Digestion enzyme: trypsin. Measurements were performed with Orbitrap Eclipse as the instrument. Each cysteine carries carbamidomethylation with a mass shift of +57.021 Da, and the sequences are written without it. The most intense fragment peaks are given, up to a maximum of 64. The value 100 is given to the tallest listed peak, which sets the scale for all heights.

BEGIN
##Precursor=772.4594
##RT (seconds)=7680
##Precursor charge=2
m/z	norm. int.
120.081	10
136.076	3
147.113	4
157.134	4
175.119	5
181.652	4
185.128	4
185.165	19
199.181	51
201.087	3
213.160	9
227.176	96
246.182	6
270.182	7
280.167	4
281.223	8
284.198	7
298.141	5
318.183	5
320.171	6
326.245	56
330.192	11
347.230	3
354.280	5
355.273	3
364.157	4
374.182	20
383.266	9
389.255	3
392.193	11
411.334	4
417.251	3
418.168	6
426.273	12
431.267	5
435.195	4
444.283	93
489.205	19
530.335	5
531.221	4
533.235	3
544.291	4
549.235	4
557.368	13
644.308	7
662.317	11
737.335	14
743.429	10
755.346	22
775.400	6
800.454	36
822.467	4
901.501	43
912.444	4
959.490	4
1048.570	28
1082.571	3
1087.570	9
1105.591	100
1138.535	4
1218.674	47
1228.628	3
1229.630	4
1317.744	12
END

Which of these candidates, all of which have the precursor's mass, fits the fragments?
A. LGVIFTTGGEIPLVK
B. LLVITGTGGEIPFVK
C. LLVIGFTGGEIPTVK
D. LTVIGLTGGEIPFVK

C - LLVIGFTGGEIPTVK. The b and y ion matches total 5 for A, 7 for B, 14 for C and 2 for D.

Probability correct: 0.99
Peak identities: 147.113 -> y1 | 246.182 -> y2 | 347.230 -> y3 | 444.283 -> y4 | 557.368 -> y5 | 743.429 -> y7 | 800.454 -> y8 | 901.501 -> y9 | 1048.570 -> y10 | 1105.591 -> y11 | 1218.674 -> y12 | 1317.744 -> y13 | 227.176 -> b2 | 326.245 -> b3 | 426.273 -> y4-H2O | 544.291 -> y11-H2O²⁺ | 199.181 -> a2 | 185.165 -> int(LV-CO) | 213.160 -> int(LV) | 270.182 -> int(VIG) | 318.183 -> int(IGF) | 383.266 -> int(LVIG) | 417.251 -> int(VIGF) | 120.081 -> F immonium